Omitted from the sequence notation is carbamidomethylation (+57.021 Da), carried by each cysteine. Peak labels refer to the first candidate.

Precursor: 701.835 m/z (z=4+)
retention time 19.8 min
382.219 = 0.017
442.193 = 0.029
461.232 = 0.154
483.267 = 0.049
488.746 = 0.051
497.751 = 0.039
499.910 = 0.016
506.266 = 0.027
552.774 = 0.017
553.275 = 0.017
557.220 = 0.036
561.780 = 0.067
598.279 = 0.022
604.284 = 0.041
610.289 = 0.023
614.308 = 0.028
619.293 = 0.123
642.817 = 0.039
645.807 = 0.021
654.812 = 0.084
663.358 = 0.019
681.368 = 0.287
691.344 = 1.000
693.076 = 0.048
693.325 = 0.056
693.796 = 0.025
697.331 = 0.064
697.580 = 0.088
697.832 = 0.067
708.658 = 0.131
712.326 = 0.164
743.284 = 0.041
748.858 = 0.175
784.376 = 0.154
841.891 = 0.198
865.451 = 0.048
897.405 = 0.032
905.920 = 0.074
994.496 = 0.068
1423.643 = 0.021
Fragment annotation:
b3+ 382.219
PSEQ internal 442.193
y13+++ 461.232
b4+ 483.267
b9-H2O++ 488.746
b9++ 497.751
b10-H2O++ 552.774
b10-H2O++ 13C 553.275
PSEQD internal 557.220
b10++ 561.780
y17+++ 604.284
b11-H2O++ 610.289
y11++ 614.308
b11++ 619.293
y12++ 642.817
b12-H2O++ 645.807
b12++ 654.812
b6-H2O+ 663.358
b6+ 681.368
y13++ 691.344
parent-H2O++++ 697.331
parent-NH3++++ 697.580
parent-NH3++++ 13C 697.832
y20+++ 708.658
b13++ 712.326
y14++ 748.858
y15++ 784.376
y16++ 841.891
b8+ 865.451
y17-NH3++ 897.405
y17++ 905.920
b9+ 994.496
b13+ 1423.643
Sequences that fit:
- RPQTPTPSEQDADPGPASPRDTEAQR [fairly high, 90%]
Mods: none
Explained intensity: 94%
Observed mass: 2803.311 Da

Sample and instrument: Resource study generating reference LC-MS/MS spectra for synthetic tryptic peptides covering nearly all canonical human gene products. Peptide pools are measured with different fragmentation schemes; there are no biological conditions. Recorded for this sample: run type: standard. Fragmentation: HCD. Source: synthetic peptides.